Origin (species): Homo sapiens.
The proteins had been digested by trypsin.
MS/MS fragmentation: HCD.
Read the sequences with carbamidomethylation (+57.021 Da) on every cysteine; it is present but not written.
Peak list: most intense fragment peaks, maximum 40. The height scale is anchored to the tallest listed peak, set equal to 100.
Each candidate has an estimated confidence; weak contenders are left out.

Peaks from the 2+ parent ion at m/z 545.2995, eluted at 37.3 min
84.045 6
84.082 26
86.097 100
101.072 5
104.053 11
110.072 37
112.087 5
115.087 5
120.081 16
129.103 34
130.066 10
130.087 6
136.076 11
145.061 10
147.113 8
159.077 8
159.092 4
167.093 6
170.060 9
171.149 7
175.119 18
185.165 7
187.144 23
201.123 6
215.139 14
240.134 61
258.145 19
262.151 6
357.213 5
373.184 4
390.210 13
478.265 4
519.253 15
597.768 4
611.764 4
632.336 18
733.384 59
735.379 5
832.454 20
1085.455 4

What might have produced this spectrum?
(+43.01)-TLVTLEQSR
ID confidence: 99%

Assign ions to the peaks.
- E-H2O immonium, 84.045
- L/I immonium, 86.097
- Q immonium, 101.072
- R-NH3 immonium, 112.087
- b1+, 145.061
- y1+, 175.119
- TL-CO internal, 187.144
- VT internal, 201.123
- TL internal, 215.139
- b2-H2O+, 240.134
- b2+, 258.145
- y2+, 262.151
- b3+, 357.213
- y3-NH3+, 373.184
- y3+, 390.210
- y4+, 519.253
- y5+, 632.336
- y6+, 733.384
- y7+, 832.454

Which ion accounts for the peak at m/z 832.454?
The signal at m/z 832.454 corresponds to y7+, namely the last 7 residues (VTLEQSR), charge 1+.

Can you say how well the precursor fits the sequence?
Since the calculated m/z is 545.2986, the error works out to +1.7 ppm.

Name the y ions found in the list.
y1, y2, y3, y4, y5, y6 and y7.